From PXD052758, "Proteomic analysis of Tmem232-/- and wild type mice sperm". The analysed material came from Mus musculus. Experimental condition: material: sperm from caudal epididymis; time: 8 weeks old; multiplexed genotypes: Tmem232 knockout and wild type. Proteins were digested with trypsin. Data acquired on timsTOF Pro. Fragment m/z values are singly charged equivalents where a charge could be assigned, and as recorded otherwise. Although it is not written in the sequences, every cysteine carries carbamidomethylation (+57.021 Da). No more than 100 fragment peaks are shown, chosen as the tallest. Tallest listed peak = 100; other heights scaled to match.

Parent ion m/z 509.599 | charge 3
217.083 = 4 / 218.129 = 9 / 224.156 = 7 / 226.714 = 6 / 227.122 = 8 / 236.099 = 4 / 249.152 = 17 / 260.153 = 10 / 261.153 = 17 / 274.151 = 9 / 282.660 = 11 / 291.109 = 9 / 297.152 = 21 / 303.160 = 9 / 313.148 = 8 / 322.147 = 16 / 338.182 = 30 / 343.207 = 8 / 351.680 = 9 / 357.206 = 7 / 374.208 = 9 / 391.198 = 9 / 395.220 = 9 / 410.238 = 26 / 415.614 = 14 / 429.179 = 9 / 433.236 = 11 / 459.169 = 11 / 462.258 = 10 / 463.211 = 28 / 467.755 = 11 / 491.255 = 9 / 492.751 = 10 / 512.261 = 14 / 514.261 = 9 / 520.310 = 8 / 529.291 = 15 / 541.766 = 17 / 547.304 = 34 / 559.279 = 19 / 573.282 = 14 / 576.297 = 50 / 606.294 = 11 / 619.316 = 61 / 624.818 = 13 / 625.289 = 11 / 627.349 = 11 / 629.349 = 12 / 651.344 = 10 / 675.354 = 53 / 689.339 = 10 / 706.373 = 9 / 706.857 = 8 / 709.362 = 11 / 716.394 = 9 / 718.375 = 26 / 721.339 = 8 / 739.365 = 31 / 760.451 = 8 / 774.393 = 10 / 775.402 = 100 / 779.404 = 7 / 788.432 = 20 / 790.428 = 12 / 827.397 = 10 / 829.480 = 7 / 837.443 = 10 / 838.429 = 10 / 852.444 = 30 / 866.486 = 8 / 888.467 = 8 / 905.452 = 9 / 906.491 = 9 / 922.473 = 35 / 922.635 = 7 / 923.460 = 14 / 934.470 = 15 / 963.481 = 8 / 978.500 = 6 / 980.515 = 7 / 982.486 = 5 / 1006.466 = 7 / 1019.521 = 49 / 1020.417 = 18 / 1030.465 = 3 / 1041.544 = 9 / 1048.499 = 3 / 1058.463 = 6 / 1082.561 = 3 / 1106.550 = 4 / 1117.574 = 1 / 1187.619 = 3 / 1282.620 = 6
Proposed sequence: PQAIHQLYLDSNK (90%)
Backbone bonds with an ion: 9 of 12; Protein's organism: Mus musculus
Matched peaks:
261.153,y2
463.211,y4
576.297,y5
739.365,y6
852.444,y7
980.515,y8
1117.574,y9
559.279,y9 2+
651.344,y11 2+
297.152,b3
410.238,b4
547.304,b5
274.151,b5 2+
675.354,b6
338.182,b6 2+
788.432,b7
721.339,y6-H2O
963.481,y8-NH3
706.373,y12-H2O 2+
706.857,y12-NH3 2+
529.291,b5-H2O
934.470,b8-NH3
624.818,b11-H2O 2+